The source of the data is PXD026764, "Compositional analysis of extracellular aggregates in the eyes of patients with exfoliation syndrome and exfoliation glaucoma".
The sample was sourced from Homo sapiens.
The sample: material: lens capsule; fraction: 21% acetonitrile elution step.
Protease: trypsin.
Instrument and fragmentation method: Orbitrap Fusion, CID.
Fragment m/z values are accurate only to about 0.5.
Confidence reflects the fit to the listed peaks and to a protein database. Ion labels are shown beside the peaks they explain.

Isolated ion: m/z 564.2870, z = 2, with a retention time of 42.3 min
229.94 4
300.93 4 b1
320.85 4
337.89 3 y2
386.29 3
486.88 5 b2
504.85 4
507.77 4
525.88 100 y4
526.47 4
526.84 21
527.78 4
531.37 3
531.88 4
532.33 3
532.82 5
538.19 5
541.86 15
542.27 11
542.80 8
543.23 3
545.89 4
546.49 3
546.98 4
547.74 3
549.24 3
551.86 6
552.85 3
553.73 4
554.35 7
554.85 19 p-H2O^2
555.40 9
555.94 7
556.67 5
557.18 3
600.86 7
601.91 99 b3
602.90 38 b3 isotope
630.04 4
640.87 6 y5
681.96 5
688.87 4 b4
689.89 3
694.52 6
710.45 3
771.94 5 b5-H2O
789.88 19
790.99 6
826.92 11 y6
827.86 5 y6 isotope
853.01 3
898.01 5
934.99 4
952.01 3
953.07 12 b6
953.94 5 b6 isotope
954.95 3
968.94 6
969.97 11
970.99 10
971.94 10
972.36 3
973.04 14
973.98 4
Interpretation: [TMT6plex]-AWDSTYR
How sure: probable, 90%
Also possible: none in contention
Elemental formula: C48[13C]4H75N12[15N]O15
Calculated mass: 1126.5610 Da
Precursor mass error: -1.4 ppm
Cleavages seen: 6 of 6
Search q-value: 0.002
Specificity: one end was not made by the enzyme
Order not shown by the fragments: none